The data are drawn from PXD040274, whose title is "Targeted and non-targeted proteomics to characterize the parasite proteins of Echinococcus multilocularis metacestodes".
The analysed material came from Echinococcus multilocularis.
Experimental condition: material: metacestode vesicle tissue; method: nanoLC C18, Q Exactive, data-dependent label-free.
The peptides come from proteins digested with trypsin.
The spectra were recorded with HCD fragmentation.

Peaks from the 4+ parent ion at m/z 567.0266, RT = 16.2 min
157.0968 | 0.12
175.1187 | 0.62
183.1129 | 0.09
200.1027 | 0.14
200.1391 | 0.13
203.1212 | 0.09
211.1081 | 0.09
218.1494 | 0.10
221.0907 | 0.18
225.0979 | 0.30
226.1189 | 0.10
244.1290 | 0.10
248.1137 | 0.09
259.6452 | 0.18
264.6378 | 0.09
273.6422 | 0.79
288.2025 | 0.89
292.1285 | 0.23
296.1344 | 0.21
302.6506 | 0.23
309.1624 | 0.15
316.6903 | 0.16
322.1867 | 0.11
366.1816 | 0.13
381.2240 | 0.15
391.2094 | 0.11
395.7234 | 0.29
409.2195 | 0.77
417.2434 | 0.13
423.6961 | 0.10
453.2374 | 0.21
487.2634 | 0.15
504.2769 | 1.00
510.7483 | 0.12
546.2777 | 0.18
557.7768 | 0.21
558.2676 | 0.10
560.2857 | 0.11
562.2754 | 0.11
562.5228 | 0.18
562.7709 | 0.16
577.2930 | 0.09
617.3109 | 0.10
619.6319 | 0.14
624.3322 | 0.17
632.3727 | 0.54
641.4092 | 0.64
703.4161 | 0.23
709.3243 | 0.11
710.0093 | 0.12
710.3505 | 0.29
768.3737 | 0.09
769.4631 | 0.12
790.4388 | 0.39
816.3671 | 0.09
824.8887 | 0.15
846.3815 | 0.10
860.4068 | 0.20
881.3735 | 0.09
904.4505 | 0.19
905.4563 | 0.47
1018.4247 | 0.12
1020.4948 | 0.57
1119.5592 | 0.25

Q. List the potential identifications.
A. HSALHANDGDKVDDSAKSEIR
Confidence in the match: almost certain

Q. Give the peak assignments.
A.
m/z 175.1187: y1
m/z 200.1391: internal AK
m/z 225.0979: b2
m/z 244.1290: y4-NH3++
m/z 264.6378: b5-H2O++
m/z 273.6422: b5++
m/z 288.2025: y2
m/z 296.1344: b3
m/z 309.1624: b6++
m/z 316.6903: y5++
m/z 322.1867: internal ALH
m/z 366.1816: b7++
m/z 381.2240: a4
m/z 391.2094: b4-H2O
m/z 395.7234: y7++
m/z 409.2195: b4
m/z 417.2434: y3
m/z 423.6961: b8++
m/z 453.2374: y8++
m/z 504.2769: y4
m/z 510.7483: y9++
m/z 546.2777: b5
m/z 560.2857: y10++
m/z 562.5228: p-H2O++++
m/z 562.7709: p-NH3++++
m/z 617.3109: b6
m/z 619.6319: y17+++
m/z 624.3322: y11++
m/z 632.3727: y5
m/z 703.4161: y6
m/z 710.0093: y20+++
m/z 710.3505: y13++
m/z 790.4388: y7
m/z 816.3671: y15-NH3++
m/z 824.8887: y15++
m/z 846.3815: b8
m/z 860.4068: y16++
m/z 905.4563: y8
m/z 1018.4247: b10
m/z 1020.4948: y9
m/z 1119.5592: y10

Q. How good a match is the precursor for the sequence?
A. The calculated m/z equals 567.0268; accordingly, the error equals -0.4 ppm.

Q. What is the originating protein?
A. von Willebrand factor A domain containing protein (EmuJ_001168700, A0A068Y018), residues 561 to 581.